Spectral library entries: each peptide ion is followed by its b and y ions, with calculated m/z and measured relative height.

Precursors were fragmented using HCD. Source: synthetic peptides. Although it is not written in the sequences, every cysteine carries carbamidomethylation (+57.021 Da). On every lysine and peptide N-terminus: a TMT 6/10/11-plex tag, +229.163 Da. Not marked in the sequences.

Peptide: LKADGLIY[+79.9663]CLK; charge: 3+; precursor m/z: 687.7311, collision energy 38
mz=443.792 int=100 b4^2, mz=376.276 int=54 y1,
mz=528.845 int=46 b6^2, mz=343.254 int=35 b1,
mz=585.387 int=29 b7^2, mz=489.360 int=28 y2,
mz=472.302 int=25 b5^2, mz=649.390 int=20 y3,
mz=892.420 int=19 y4, mz=1175.610 int=15 y7,
mz=706.901 int=10 b8^2, mz=350.760 int=7 b2^2,
mz=1056.682 int=7 b6, mz=1005.504 int=6 y5,
mz=386.278 int=5 b3^2, mz=786.917 int=4 b9^2,
mz=859.969 int=4 y10^2, mz=503.256 int=3 y5^2,
mz=1169.766 int=3 b7, mz=700.512 int=2 b2,
mz=843.459 int=2 b10^2, mz=1118.588 int=2 y6,
mz=1361.674 int=2 y9

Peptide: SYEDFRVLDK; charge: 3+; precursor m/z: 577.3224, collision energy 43
mz=503.816 int=100 y6^2, mz=376.276 int=64 y1,
mz=724.335 int=64 b4, mz=491.303 int=30 y2,
mz=317.202 int=29 b1, mz=604.387 int=24 y3,
mz=609.308 int=18 b3, mz=703.455 int=17 y4,
mz=480.266 int=14 b2, mz=514.256 int=8 b6^2,
mz=677.846 int=7 b9^2, mz=430.282 int=4 y5^2,
mz=871.404 int=4 b5, mz=561.329 int=3 y7^2,
mz=620.332 int=2 b8^2

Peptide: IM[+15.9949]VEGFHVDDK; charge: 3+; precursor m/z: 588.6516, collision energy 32
mz=606.330 int=100 y3, mz=530.278 int=65 b7^2,
mz=421.732 int=56 y5^2, mz=705.398 int=54 y4,
mz=491.303 int=30 y2, mz=376.276 int=29 y1,
mz=922.491 int=28 b6, mz=523.777 int=17 y7^2,
mz=579.813 int=12 b8^2, mz=775.422 int=12 b5,
mz=637.326 int=8 b9^2, mz=718.401 int=7 b4,
mz=343.254 int=6 b1, mz=490.290 int=6 b2,
mz=637.833 int=6 y9^2, mz=842.457 int=5 y5,
mz=495.266 int=4 y6^2, mz=694.840 int=3 b10^2,
mz=1059.549 int=1 b7

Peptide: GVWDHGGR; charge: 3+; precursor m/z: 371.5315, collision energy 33
mz=289.162 int=100 y3, mz=386.260 int=66 b2,
mz=426.221 int=54 y4, mz=687.366 int=51 b4,
mz=213.614 int=45 y4^2, mz=287.192 int=33 b1,
mz=175.119 int=27 y1, mz=541.248 int=18 y5,
mz=572.339 int=12 b3, mz=232.140 int=7 y2,
mz=727.327 int=6 y6, mz=271.128 int=4 y5^2,
mz=412.716 int=4 b5^2, mz=364.167 int=3 y6^2,
mz=469.738 int=2 b7^2

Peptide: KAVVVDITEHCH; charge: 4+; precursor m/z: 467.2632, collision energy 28
mz=535.852 int=100 b6^2, mz=428.805 int=26 b4^2,
mz=156.077 int=21 y1, mz=379.270 int=14 b3^2,
mz=592.394 int=12 b7^2, mz=683.257 int=12 y5,
mz=478.339 int=11 b5^2, mz=453.166 int=9 y3,
mz=316.107 int=7 y2, mz=342.132 int=7 y5^2,
mz=582.209 int=7 y4, mz=398.674 int=6 y6^2,
mz=227.087 int=3 y3^2, mz=570.992 int=3 b11^3,
mz=329.736 int=2 b2^2, mz=517.648 int=2 b10^3,
mz=642.918 int=2 b8^2, mz=707.440 int=2 b9^2,
mz=911.368 int=2 y7, mz=291.608 int=1 y4^2,
mz=294.218 int=1 b1^2, mz=456.187 int=1 y7^2,
mz=796.341 int=1 y6

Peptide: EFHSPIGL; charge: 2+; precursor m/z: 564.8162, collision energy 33
mz=365.690 int=100 b4^2, mz=414.216 int=69 b5^2,
mz=730.372 int=54 b4, mz=470.758 int=47 b6^2,
mz=399.260 int=45 y4, mz=643.340 int=34 b3,
mz=499.269 int=24 b7^2, mz=506.281 int=20 b2,
mz=359.213 int=13 b1, mz=486.292 int=11 y5,
mz=302.207 int=7 y3, mz=189.123 int=4 y2,
mz=132.102 int=2 y1, mz=385.713 int=1 y7^2

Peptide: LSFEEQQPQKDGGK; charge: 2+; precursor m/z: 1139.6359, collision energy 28
mz=490.319 int=100 y3, mz=894.980 int=51 b11^2,
mz=1187.715 int=51 y7, mz=1091.557 int=47 b7,
mz=968.512 int=20 y13^2, mz=835.440 int=19 b5,
mz=706.397 int=18 b4, mz=963.498 int=16 b6,
mz=343.254 int=15 b1, mz=722.420 int=12 y9^2,
mz=605.346 int=11 y4, mz=786.941 int=11 y10^2,
mz=430.286 int=9 b2, mz=1788.953 int=9 b11,
mz=594.361 int=7 y7^2, mz=837.467 int=7 b10^2,
mz=851.462 int=7 y11^2, mz=376.276 int=6 y1,
mz=962.604 int=6 y5, mz=1315.773 int=5 y8,
mz=433.297 int=4 y2, mz=577.355 int=4 b3,
mz=658.390 int=4 y8^2, mz=1443.832 int=4 y9,
mz=1572.875 int=4 y10

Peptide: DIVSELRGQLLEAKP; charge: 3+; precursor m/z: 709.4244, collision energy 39
mz=677.424 int=100 y10^2, mz=345.197 int=60 b1,
mz=773.424 int=43 b5, mz=458.281 int=36 b2,
mz=557.350 int=34 b3, mz=544.366 int=33 y3,
mz=891.538 int=33 y14^2, mz=673.408 int=26 y4,
mz=791.954 int=23 b12^2, mz=786.492 int=20 y5,
mz=473.328 int=19 y2, mz=827.472 int=18 b13^2,
mz=521.808 int=16 b7^2, mz=644.382 int=15 b4,
mz=834.996 int=13 y13^2, mz=727.432 int=12 b11^2,
mz=886.508 int=12 b6, mz=1084.656 int=12 y8,
mz=550.319 int=7 b8^2, mz=614.348 int=7 b9^2,
mz=670.890 int=7 b10^2, mz=116.071 int=5 y1

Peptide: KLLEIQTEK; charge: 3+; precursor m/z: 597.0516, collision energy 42
mz=471.823 int=100 b4^2, mz=376.276 int=45 y1,
mz=350.760 int=42 b2^2, mz=407.302 int=41 b3^2,
mz=606.366 int=41 y3, mz=294.218 int=27 b1^2,
mz=505.318 int=25 y2, mz=734.425 int=24 y4,
mz=942.639 int=23 b4, mz=528.365 int=18 b5^2,
mz=587.428 int=17 b1, mz=592.394 int=16 b6^2,
mz=813.596 int=13 b3, mz=847.509 int=13 y5,
mz=700.512 int=10 b2, mz=976.551 int=8 y6,
mz=1055.723 int=5 b5, mz=642.918 int=4 b7^2,
mz=1202.719 int=4 y8, mz=707.440 int=3 b8^2,
mz=1089.635 int=3 y7, mz=1183.781 int=2 b6

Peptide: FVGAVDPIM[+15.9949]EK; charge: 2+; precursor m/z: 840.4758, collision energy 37
mz=818.461 int=100 b6, mz=377.239 int=73 b1,
mz=604.366 int=46 b4, mz=476.307 int=35 b2,
mz=376.276 int=33 y1, mz=533.328 int=29 b3,
mz=703.434 int=23 b5, mz=505.318 int=19 y2,
mz=862.491 int=15 y5, mz=1028.598 int=6 b8,
mz=652.354 int=5 y3, mz=915.514 int=4 b7,
mz=977.518 int=2 y6, mz=1204.645 int=2 y9,
mz=1303.713 int=1 y10